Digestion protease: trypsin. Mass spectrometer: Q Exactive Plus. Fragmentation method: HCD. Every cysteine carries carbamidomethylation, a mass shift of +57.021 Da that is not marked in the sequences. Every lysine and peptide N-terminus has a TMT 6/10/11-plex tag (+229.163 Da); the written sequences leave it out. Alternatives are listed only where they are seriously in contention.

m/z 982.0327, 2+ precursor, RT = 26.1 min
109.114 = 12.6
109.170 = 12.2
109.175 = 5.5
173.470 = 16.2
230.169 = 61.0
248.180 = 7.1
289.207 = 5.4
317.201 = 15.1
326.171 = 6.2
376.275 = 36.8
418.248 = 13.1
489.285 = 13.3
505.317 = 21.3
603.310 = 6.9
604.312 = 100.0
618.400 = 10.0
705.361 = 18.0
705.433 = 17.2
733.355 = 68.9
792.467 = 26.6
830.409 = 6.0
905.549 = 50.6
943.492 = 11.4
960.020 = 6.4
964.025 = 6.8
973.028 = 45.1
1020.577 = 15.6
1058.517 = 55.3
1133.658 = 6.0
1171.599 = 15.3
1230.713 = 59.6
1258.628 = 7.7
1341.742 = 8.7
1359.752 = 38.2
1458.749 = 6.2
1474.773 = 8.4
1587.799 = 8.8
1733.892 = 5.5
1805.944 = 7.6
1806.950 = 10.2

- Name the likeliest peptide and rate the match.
  STADEPLDLSSLEK
How sure: near certain

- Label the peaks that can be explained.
  intact tag at 230.169; a(1) at 289.207; b(1) at 317.201; int(PLD) at 326.171; y(1) at 376.275; b(2) at 418.248; b(3) at 489.285; y(2) at 505.317; b(4) at 604.312; y(3) at 618.400; a(5) at 705.361; y(4) at 705.433; b(5) at 733.355; y(5) at 792.467; b(6) at 830.409; y(6) at 905.549; b(7) at 943.492; prec-H2O 2+ at 973.028; y(7) at 1020.577; b(8) at 1058.517; y(8) at 1133.658; b(9) at 1171.599; y(9) at 1230.713; b(10) at 1258.628; y(10)-H2O at 1341.742; y(10) at 1359.752; b(12) at 1458.749; y(11) at 1474.773; b(13) at 1587.799

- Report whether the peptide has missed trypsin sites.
  None were missed.